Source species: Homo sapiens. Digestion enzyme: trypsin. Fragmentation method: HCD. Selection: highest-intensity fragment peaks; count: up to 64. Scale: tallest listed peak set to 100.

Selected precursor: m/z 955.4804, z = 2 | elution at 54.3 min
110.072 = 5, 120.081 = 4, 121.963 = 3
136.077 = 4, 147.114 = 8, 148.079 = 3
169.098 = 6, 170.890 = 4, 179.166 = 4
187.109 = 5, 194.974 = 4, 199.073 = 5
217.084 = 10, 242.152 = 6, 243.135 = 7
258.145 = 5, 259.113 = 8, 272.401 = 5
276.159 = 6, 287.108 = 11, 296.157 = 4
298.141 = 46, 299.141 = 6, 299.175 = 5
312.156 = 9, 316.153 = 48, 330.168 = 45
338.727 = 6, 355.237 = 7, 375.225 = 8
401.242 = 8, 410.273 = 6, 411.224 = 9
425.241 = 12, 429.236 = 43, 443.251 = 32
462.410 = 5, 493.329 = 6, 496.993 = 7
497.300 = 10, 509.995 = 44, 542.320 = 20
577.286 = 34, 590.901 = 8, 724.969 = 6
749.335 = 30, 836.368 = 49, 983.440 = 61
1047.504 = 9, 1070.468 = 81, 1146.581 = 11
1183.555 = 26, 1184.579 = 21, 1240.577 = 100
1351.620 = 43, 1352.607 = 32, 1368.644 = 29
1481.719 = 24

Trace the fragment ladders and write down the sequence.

The precursor m/z of 955.4804 at charge 2+ translates to a neutral mass of 1908.946 Da.

y series from the C-terminal end, starting value H2O + H+ (19.018):
y1 147.114: +128.096 = K
y2 276.159: +129.045 = E
y3 375.225: +99.066 = V
y5 577.286: +202.061 = tentatively A + M, or D + S, order unknown
y7 749.335: +172.049 = tentatively D + G, order unknown
y8 836.368: +87.033 = S
y9 983.440: +147.072 = F
y10 1070.468: +87.028 = S
y11 1183.555: +113.087 = L/I
y12 1240.577: +57.022 = G
y13 1368.644: +128.067 = Q
y14 1481.719: +113.075 = L/I
From the final y ion to the full peptide (MH+): 428.23 = a gap, not read here

b ions in order from the N-terminus, measured from a proton (1.007):
b2 187.109: +186.102 = tentatively S + V, order unknown
b3 316.153: +129.044 = E
b4 429.236: +113.083 = L/I
b5 542.320: +113.084 = L/I

Reading, N- to C-terminus: <gap 186.102>ELLQGLSFS<gap 172.049><gap 202.061>VEK (unresolved stretches are given as masses). L stands for leucine or isoleucine, which have the same mass.

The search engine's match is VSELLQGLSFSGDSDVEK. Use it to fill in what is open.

186.102 = VS (calculated 186.100)
172.049 = GD (calculated 172.048)
202.061 = SD (calculated 202.059)
Total: 1908.932 Da calculated, 1908.946 Da from the precursor.

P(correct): 99%
Annotated peaks:
- imm(F), 120.081
- y1, 147.114
- b2-H2O, 169.098
- b2, 187.109
- SE-H2O internal, 199.073
- SE internal, 217.084
- LQ internal, 242.152
- EL internal, 243.135
- y2-H2O, 258.145
- y2, 276.159
- b3-H2O, 298.141
- LQG internal, 299.175
- SEL-H2O internal, 312.156
- b3, 316.153
- SEL internal, 330.168
- LLQ internal, 355.237
- y3, 375.225
- a4, 401.242
- b4-H2O, 411.224
- b4, 429.236
- SELL internal, 443.251
- b5, 542.320
- y5, 577.286
- y7, 749.335
- y8, 836.368
- y9, 983.440
- y10, 1070.468
- y11, 1183.555
- y12, 1240.577
- y13-NH3, 1351.620
- y13, 1368.644
- y14, 1481.719